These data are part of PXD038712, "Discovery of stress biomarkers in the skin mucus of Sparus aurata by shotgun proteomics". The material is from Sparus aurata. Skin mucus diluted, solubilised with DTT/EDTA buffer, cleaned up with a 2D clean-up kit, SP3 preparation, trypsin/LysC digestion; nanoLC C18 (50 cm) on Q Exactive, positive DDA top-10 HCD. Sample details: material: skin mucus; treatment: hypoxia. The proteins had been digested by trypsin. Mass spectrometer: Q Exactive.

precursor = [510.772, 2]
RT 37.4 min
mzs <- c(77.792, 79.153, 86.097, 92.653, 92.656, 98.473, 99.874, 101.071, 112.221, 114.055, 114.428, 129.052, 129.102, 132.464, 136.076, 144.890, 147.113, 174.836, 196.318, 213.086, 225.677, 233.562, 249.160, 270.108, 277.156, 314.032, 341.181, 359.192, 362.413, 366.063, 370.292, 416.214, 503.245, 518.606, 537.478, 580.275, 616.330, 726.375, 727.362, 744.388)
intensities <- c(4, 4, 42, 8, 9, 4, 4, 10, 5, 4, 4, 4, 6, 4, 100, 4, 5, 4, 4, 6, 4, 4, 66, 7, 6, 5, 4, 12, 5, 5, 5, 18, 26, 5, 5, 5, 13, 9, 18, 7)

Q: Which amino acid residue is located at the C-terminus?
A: Lysine (K)

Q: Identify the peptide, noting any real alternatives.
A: YIQLSGPDK (99%)

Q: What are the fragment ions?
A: Imm-L/I = 86.097; Imm-Q = 101.071; y1-H2O = 129.102; Imm-Y = 136.076; y1 = 147.113; internal PD = 213.086; a2 = 249.160; internal GPD = 270.108; b2 = 277.156; y3-H2O = 341.181; y3 = 359.192; y4 = 416.214; y5 = 503.245; y6 = 616.330; y7-H2O = 726.375; y7-NH3 = 727.362; y7 = 744.388